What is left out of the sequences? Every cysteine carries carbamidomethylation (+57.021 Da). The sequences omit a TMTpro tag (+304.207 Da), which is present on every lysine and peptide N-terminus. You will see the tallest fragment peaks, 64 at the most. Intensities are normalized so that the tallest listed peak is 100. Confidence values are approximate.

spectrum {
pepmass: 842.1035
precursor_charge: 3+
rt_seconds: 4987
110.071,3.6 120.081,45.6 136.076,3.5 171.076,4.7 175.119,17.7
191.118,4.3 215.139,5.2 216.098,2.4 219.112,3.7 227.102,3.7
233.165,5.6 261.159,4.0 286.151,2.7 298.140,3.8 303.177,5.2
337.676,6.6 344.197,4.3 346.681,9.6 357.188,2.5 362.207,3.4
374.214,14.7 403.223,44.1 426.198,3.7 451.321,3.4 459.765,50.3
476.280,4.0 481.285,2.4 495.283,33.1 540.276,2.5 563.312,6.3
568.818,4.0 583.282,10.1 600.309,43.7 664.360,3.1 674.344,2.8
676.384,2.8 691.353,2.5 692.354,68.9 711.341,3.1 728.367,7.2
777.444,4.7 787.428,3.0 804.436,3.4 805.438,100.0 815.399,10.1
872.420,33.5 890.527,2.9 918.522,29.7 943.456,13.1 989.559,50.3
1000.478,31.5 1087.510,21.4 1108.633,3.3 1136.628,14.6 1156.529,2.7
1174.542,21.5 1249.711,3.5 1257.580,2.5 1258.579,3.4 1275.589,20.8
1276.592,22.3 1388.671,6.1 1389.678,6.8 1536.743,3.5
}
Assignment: GNSELLAFLTSSGAGSQPEAQR
Confidence: high
Formula: C101[13C]7H175N29[15N]2O38
Monoisotopic mass: 2523.2890 Da
Species: Homo sapiens
Observed mass: 2523.289 Da
Order not fixed by the main ion series: G1-N2, P18-E19
Peak identities:
  120.081 imm(F)
  175.119 y_1
  191.118 internal AF-CO
  215.139 internal LT
  216.098 internal SQ
  219.112 internal AF
  227.102 internal PE
  233.165 internal FL-CO
  261.159 internal FL
  286.151 y_2-NH3
  298.140 internal PEA
  303.177 y_2
  344.197 internal FLT-H2O
  357.188 y_3-NH3
  362.207 internal FLT
  374.214 y_3
  426.198 internal QPEA
  476.280 b_2
  563.312 b_3
  583.282 y_5-NH3
  600.309 y_5
  664.360 a_4
  674.344 b_4-H2O
  692.354 b_4
  711.341 y_6-NH3
  728.367 y_6
  777.444 a_5
  787.428 b_5-H2O
  805.438 b_5
  815.399 y_7
  872.420 y_8
  890.527 a_6
  918.522 b_6
  943.456 y_9
  989.559 b_7
  1000.478 y_10
  1087.510 y_11
  1108.633 a_8
  1136.628 b_8
  1156.529 y_12-H2O
  1174.542 y_12
  1249.711 b_9
  1257.580 y_13-H2O
  1258.579 y_13-H2O 13C
  1275.589 y_13
  1276.592 y_13 13C
  1388.671 y_14
  1389.678 y_14 13C

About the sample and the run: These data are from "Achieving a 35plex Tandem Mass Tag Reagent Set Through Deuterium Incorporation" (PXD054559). Taxon: Homo sapiens. The sample: material: cells. The proteins had been digested by trypsin. Fragmentation technique: HCD.